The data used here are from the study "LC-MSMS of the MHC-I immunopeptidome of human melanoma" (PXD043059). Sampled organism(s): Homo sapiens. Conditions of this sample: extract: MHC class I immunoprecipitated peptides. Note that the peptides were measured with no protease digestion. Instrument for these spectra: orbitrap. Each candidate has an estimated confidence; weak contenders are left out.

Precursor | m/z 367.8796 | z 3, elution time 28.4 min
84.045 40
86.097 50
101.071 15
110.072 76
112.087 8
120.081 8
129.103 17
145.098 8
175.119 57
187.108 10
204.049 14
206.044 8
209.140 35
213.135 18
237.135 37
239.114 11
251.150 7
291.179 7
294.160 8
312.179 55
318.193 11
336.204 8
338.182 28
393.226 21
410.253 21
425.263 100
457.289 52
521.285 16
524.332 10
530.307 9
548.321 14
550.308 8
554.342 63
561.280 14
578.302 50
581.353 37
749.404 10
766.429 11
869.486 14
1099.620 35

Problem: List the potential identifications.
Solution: HVVGQGVLHR
Probability correct: 0.99

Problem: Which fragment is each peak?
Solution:
| m/z | ion |
|---|---|
| 175.119 | y1 |
| 312.179 | y2 |
| 425.263 | y3 |
| 213.135 | y3++ |
| 524.332 | y4 |
| 581.353 | y5 |
| 291.179 | y5++ |
| 766.429 | y7 |
| 237.135 | b2 |
| 336.204 | b3 |
| 393.226 | b4 |
| 521.285 | b5 |
| 578.302 | b6 |
| 749.404 | y7-NH3 |
| 318.193 | b3-H2O |
| 561.280 | b6-NH3 |
| 209.140 | a2 |
| 550.308 | a6 |
| 251.150 | int(LH) |
| 84.045 | immonium Q-NH3 |
| 86.097 | immonium L/I |
| 101.071 | immonium Q |
| 110.072 | immonium H |
| 112.087 | immonium R-NH3 |

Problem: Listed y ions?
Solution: y1, y2, y3, y4, y5 and y7.

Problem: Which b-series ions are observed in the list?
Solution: b2, b3, b4, b5 and b6.

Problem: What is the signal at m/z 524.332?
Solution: The ion at m/z 524.332 is y4, corresponding to the last 4 residues (VLHR), charge 1+.